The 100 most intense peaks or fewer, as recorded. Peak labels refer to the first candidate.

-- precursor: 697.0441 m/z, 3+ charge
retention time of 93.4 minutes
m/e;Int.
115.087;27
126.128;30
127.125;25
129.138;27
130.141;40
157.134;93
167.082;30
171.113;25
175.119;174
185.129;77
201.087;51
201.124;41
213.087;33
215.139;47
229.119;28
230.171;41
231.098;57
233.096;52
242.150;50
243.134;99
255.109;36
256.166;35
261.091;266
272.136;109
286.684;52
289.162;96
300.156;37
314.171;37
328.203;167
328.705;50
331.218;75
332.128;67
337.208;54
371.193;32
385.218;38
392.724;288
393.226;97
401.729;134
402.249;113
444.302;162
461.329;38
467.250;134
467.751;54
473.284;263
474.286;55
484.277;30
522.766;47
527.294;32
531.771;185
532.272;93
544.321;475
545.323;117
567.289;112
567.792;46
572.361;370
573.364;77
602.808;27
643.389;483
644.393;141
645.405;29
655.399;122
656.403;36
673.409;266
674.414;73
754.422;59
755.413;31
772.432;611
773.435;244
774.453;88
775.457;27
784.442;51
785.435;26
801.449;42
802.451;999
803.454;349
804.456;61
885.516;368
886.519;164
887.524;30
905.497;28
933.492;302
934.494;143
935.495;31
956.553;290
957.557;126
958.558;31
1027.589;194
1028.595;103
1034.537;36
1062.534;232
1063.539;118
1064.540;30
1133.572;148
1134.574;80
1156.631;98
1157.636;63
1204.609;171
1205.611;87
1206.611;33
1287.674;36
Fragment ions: 802.451 is b5, 772.432 is y7, 643.389 is y6, 544.321 is y5, 572.361 is b3, 885.516 is y8, 803.454 is b5 13C, 933.492 is b6, 956.553 is y9, 673.409 is b4, 261.091 is internal EM, 473.284 is y4, 773.435 is y7 13C, 1062.534 is b7, 1027.589 is y10, 175.119 is y1, 1204.609 is b9, 886.519 is y8 13C, 444.302 is b2, 1133.572 is b8, 934.494 is b6 13C, 644.393 is y6 13C, 957.557 is y9 13C, 655.399 is b4-H2O, 1063.539 is b7 13C, 545.323 is y5 13C, 402.249 is y3, 272.136 is y2-NH3, 1028.595 is y10 13C, 243.134 is internal LE, 1156.631 is y11, 289.162 is y2, 157.134 is internal AL-CO, 774.453 is a5, 1205.611 is b9 13C, 1134.574 is b8 13C, 185.129 is internal AL, 573.364 is b3 13C, 331.218 is b1, 674.414 is b4 13C, 332.128 is internal MEA, 1157.636 is y11 13C, 804.456 is b5 13C2, 754.422 is y7-H2O, 231.098 is internal TE, 474.286 is y4 13C, 233.096 is internal EM-CO, 784.442 is b5-H2O, 201.087 is internal EA, 242.150 is internal LQ, 215.139 is internal LE-CO, 230.171 is intact tag, 201.124 is internal EV-CO, 130.141 is reporter, 385.218 is y3-NH3, 314.171 is internal ALE, 300.156 is internal EVA, 1034.537 is a7, 1287.674 is y12, 656.403 is b4-H2O 13C, 256.166 is internal AAL, 213.087 is internal TE-H2O, 1206.611 is b9 13C2, 371.193 is internal EVAA, 527.294 is y5-NH3, 755.413 is y7-H2O 13C, 958.558 is y9 13C2, 935.495 is b6 13C2, 887.524 is y8 13C2, 126.128 is reporter, 1064.540 is b7 13C2, 645.405 is a4, 905.497 is a6, 229.119 is internal EV, 775.457 is a5 13C, 129.138 is reporter, 785.435 is b5-H2O 13C, 171.113 is internal VA, 127.125 is reporter
Candidate: [TMT6plex]-TLQTEMEAALEVAALNR - near certain, 99%
PTMs: a TMT 6/10/11-plex tag on the N-terminus
Calculated monoisotopic mass: 2088.1088 Da
Error: +0.8 ppm
Intensity explained: 85%
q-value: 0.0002
Neutral mass: 2088.110 Da
Order not shown by the fragments: none

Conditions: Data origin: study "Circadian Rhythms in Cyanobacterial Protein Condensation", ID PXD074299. The sample was prepared from Synechococcus elongatus PCC 7942 = FACHB-805. Sample conditions: strain: PCC 7942; time: dawn; extract: soluble supernatant fraction. Digestion protease: trypsin. Data were collected with HCD fragmentation on Orbitrap Fusion Lumos.